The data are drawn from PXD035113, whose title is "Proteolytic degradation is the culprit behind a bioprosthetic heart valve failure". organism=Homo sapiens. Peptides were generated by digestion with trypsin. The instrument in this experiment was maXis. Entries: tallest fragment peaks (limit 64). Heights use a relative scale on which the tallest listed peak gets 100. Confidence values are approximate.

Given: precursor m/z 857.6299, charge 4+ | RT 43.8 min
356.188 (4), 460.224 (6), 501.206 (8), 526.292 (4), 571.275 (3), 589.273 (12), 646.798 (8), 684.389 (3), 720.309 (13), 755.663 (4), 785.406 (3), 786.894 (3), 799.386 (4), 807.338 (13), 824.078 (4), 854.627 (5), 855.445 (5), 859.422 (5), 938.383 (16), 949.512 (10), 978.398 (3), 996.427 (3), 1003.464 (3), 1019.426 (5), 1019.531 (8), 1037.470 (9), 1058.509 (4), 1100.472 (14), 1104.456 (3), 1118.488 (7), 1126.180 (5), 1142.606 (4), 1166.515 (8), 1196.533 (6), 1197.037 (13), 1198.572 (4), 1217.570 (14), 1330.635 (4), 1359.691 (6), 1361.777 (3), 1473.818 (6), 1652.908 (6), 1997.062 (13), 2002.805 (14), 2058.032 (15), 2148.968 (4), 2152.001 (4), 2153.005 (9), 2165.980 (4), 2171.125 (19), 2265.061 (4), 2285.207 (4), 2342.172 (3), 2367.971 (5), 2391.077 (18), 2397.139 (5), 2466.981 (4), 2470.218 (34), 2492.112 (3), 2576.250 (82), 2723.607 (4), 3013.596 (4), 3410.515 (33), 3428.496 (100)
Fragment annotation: 460.224 (y4+) | 589.273 (y5+) | 720.309 (y6+) | 807.338 (y7+) | 938.383 (y8+) | 1037.470 (y9+) | 1166.515 (y10+) | 2466.981 (y21+) | 1359.691 (b12+) | 786.894 (b14++) | 2148.968 (b18+) | 2391.077 (b20+) | 1019.426 (y9-H2O+)
Interpretation: GRFPLYNLGFGHNVDFNFLEVMSMENNGR + an iron(III) ion in place of three protons (+52.911 Da) (site open)
Probability: 40%